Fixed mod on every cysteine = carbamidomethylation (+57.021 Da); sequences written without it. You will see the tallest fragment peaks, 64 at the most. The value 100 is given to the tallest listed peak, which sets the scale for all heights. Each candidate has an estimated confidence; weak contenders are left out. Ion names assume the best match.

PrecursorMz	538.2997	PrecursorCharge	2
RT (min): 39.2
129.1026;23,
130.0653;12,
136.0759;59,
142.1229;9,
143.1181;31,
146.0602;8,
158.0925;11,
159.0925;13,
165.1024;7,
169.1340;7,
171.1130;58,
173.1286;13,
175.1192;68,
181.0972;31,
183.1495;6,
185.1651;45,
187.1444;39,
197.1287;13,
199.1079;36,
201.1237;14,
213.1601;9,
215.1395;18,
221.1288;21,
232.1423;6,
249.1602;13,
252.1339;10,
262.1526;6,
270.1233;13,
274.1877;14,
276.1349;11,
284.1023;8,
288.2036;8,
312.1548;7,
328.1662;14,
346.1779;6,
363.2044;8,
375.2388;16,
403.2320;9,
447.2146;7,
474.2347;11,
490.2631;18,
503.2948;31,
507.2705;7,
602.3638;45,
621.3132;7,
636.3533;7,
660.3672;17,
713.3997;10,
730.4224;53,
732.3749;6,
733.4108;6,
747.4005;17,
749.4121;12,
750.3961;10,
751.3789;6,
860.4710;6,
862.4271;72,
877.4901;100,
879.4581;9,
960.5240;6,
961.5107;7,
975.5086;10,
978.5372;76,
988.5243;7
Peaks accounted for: 175.1192 [y_1 +R], 288.2036 [y_2 +I], 375.2388 [y_3 +S], 503.2948 [y_4 +Q], 602.3638 [y_5 +V], 730.4224 [y_6 +Q], 877.4901 [y_7 +F], 978.5372 [y_8 +T], 199.1079 [b_2 +PT], 346.1779 [b_3 +F], 474.2347 [b_4 +Q], 158.0925 [y_1-NH3], 713.3997 [y_6-NH3], 860.4710 [y_7-NH3], 960.5240 [y_8-H2O], 961.5107 [y_8-NH3], 181.0972 [b_2-H2O], 328.1662 [b_3-H2O], 171.1130 [a_2], 173.1286 [int. SI-CO], 201.1237 [int. SI], 276.1349 [int. FQ]
Proposed peptide: PTFQVQSIR - very high, 99%
PTMs: none; Chemical formula: C48H78N14O14; Bonds covered: 8 of 8; Order not shown by the fragments: none

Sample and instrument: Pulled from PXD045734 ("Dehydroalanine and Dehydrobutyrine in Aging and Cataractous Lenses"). The biological source of the sample is Homo sapiens. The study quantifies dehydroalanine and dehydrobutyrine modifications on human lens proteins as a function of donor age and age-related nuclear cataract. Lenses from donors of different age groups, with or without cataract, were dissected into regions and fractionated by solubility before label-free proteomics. Sample conditions: material: lens fiber cells; extract: urea-insoluble fraction; lens region: outer nucleus. The peptides result from digestion with trypsin. Measured on Q Exactive (HCD).